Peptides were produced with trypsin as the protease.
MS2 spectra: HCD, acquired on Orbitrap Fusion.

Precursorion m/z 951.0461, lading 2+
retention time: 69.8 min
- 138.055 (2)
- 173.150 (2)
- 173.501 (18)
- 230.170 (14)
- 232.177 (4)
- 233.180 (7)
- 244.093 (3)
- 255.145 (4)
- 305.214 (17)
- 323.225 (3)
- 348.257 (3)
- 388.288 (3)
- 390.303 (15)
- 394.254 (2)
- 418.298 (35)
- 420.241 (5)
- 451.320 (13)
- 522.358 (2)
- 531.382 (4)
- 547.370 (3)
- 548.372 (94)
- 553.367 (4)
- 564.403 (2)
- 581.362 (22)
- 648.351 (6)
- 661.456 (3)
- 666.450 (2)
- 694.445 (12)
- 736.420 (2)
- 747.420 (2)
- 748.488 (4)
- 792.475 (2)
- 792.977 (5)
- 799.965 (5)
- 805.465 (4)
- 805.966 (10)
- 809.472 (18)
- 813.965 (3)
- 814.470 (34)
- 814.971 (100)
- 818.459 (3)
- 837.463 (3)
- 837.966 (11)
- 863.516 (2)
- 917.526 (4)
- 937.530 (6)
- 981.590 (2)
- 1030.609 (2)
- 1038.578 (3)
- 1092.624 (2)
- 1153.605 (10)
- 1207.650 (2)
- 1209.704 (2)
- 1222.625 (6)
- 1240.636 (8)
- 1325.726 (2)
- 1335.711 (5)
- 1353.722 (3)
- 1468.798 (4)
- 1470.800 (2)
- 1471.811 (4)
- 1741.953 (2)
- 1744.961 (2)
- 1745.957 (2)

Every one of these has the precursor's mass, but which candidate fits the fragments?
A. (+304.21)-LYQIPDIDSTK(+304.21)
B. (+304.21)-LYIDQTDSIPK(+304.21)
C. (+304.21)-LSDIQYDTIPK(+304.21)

(+304.21)-LYIDQTDSIPK(+304.21), candidate B. The counts of b and y ions that match are 3 for A, 16 for B and 6 for C.

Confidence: 0.99
Assigned peaks:
internal-DQ: 244.09
intact tag: 305.21
a1: 390.30
b1: 418.30
y1: 451.32
y2: 548.37
a2: 553.37
b2: 581.36
y3: 661.46
a3: 666.45
b3: 694.45
y4: 748.49
b4: 809.47
y5: 863.52
b5: 937.53
b6: 1038.58
y7: 1092.62
b7: 1153.61
y8: 1207.65
b8-H2O: 1222.63
b8: 1240.64
a9: 1325.73
b9-H2O: 1335.71
b9: 1353.72